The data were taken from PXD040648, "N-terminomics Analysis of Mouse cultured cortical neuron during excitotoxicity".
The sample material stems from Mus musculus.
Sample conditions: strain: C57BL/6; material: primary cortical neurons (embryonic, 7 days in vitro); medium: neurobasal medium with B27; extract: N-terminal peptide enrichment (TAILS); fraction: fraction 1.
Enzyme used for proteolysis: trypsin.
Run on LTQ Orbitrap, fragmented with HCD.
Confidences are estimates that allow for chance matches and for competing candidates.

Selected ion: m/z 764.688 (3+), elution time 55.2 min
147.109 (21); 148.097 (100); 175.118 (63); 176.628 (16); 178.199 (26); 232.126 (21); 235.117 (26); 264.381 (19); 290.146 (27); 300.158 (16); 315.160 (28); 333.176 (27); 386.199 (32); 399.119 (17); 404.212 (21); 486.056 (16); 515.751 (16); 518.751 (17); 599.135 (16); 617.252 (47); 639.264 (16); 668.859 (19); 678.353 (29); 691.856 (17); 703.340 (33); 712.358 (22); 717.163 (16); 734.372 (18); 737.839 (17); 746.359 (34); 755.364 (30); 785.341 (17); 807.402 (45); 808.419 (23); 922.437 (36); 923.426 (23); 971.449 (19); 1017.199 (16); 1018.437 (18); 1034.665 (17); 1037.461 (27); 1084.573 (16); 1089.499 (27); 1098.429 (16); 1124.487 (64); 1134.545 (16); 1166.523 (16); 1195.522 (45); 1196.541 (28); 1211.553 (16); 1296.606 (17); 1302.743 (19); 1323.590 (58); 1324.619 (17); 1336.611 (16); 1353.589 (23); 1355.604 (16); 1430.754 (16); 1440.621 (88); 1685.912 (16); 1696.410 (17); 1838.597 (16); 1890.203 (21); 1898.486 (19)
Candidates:
- [+28.0313]-SQGDSNPAAIPHAAEDIQGDDR (0.40)
- anything else (0.60)
Explained peaks: y_1 (175.12); y_2 (290.15); b_6 (617.25); y_6 (703.34); b_15++ (737.84); b_8 (785.34); y_9 (1018.44); y_10 (1089.50); y_12 (1323.59)